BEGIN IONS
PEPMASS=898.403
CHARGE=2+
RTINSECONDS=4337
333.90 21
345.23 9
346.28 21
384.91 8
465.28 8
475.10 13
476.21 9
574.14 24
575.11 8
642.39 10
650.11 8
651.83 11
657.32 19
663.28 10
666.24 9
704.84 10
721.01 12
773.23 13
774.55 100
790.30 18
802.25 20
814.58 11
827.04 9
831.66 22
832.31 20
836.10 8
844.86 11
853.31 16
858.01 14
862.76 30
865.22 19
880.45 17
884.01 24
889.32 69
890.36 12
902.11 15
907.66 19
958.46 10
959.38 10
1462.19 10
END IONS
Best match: M[Oxidation]GEMQQSVSEVVEGNR (85%); alternatively MGEM[Oxidation]QQSVSEVVEGNR (15%)
Too few site-determining ions to place the modification firmly.
Modifications: oxidation on M1; Chemical formula: C70H118N22O29S2; Bonds covered: 7 of 15; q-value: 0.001; Organism: Mus musculus; Stretches of unproven order: M1-E3, S7-S9, E10-V11, G14-R16
Peak annotations (top candidate):
- b(3), 333.90
- y(3), 346.28
- y(4), 475.10
- y(5), 574.14
- y(12)-H2O²⁺, 657.32
- y(12)²⁺, 666.24
- b(6), 721.01
- b(7)-H2O, 790.30
- y(7), 802.25

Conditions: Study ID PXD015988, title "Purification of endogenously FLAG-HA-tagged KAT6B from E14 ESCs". Sampled organism(s): Mus musculus. The sample: strain: E14 embryonic stem cells; material: nuclear extract; genotype: endogenous N-terminal FLAG-HA-tagged Kat6b; treatment: FLAG affinity purification, bait KAT6B; extract: anti-FLAG pull-down eluate, in-gel trypsin digest. The protease here was trypsin. Fragmentation by HCD; spectra measured on Orbitrap Fusion Lumos. MS2 resolution: low (0.5 m/z tolerance).